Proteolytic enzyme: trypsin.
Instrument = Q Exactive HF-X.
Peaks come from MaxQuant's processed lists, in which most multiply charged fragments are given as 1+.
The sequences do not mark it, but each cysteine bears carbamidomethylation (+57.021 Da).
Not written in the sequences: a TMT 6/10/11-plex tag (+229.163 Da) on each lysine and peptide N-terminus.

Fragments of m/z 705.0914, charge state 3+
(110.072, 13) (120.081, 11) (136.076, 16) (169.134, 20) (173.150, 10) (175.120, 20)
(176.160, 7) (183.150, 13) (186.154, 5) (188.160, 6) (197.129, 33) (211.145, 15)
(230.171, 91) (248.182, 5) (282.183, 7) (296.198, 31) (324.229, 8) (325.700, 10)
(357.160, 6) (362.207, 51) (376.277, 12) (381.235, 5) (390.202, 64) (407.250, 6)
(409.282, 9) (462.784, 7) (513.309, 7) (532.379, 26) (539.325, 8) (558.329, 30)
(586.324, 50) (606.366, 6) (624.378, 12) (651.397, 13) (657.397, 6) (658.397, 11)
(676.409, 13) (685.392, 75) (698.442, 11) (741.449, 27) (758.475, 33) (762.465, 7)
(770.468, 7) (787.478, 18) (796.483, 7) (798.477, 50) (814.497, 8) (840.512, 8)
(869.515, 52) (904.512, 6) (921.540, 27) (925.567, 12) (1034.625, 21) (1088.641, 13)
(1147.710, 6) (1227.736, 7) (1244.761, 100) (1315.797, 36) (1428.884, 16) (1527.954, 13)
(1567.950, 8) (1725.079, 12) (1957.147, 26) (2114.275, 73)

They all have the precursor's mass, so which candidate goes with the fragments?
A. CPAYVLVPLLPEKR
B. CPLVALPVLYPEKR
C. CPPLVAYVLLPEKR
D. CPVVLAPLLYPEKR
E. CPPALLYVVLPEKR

D.

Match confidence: 0.99
What each peak is:
m/z 136.076: Imm-Y
m/z 169.134: PV-CO internal
m/z 175.120: y1
m/z 183.150: PL-CO internal
m/z 197.129: PV internal
m/z 211.145: PL internal
m/z 230.171: tag ion
m/z 282.183: LAP internal
m/z 296.198: PVV internal
m/z 324.229: PLL internal
m/z 362.207: a1
m/z 390.202: b1
m/z 409.282: PVVL internal
m/z 532.379: y2
m/z 558.329: a3
m/z 586.324: b3
m/z 657.397: a4
m/z 658.397: y9 2+
m/z 685.392: b4
m/z 741.449: y4-NH3
m/z 758.475: y4
m/z 798.477: b5
m/z 869.515: b6
m/z 904.512: y5-NH3
m/z 921.540: y5
m/z 1034.625: y6
m/z 1147.710: y7
m/z 1227.736: y8-NH3
m/z 1244.761: y8
m/z 1315.797: y9
m/z 1428.884: y10
m/z 1527.954: y11